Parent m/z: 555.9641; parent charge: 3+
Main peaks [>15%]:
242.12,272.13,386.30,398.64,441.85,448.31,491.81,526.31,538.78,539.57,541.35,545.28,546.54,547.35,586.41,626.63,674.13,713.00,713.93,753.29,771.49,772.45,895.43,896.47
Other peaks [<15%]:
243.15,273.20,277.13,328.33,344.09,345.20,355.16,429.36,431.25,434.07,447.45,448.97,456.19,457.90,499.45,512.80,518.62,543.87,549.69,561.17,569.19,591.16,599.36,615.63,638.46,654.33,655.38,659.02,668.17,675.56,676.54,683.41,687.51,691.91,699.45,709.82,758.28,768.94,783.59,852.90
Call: LQGQTMHVPLTDLGR [99%]
Mods: none | Monoisotopic mass: 1664.8668 Da | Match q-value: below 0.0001 | Residues whose order the peaks leave open: L1-Q2, G3-H7, P9-L10, T11-R15
Fragment ions: 242.12 b2 | 386.30 y7(2+) | 398.64 b7(2+) | 448.31 b8(2+) | 561.17 y5 | 713.00 y13(2+) | 771.49 y7 | 772.45 y7 iso1 | 895.43 b8

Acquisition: The biological source of the sample is Cutibacterium granulosum DSM 20700. Protease used: trypsin. Tandem mass spectra were obtained on Orbitrap Fusion Lumos by means of CID fragmentation. Low-resolution MS/MS; allow 0.5 m/z on fragment masses.